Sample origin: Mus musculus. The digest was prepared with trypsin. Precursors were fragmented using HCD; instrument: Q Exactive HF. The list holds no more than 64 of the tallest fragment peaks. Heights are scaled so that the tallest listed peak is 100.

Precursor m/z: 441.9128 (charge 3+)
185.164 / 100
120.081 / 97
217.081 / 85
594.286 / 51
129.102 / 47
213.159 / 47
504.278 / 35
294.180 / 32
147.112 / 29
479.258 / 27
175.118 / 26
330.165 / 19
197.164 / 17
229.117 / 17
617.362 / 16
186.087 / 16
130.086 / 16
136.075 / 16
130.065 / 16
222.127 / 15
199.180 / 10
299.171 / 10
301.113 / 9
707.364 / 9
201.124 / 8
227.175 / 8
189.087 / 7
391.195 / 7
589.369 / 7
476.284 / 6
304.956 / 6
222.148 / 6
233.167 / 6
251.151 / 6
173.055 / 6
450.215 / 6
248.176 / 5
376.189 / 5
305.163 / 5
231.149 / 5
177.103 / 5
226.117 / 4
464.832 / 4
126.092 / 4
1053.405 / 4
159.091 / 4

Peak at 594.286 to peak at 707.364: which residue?
A residue mass of 113.084, that of leucine or isoleucine (L/I), matches the observed gap of 113.078.

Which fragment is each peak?
y1 at 147.11 | y2 at 294.18 | y4 at 479.26 | y5 at 594.29 | y6 at 707.36 | b3 at 391.20 | b4 at 504.28 | b5 at 617.36 | y1-H2O at 129.10 | y1-NH3 at 130.09 | a2 at 248.18 | a4 at 476.28 | a5 at 589.37 | internal DGQ at 301.11 | immonium F at 120.08

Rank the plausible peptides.
KFDLLLDGQFK
Match probability: 99%
Other contenders: none found

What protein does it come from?
Lipoyl amidotransferase LIPT1, mitochondrial (Lipt1, Q8VCM4), residues 151 to 161.

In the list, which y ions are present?
y1, y2, y4, y5 and y6.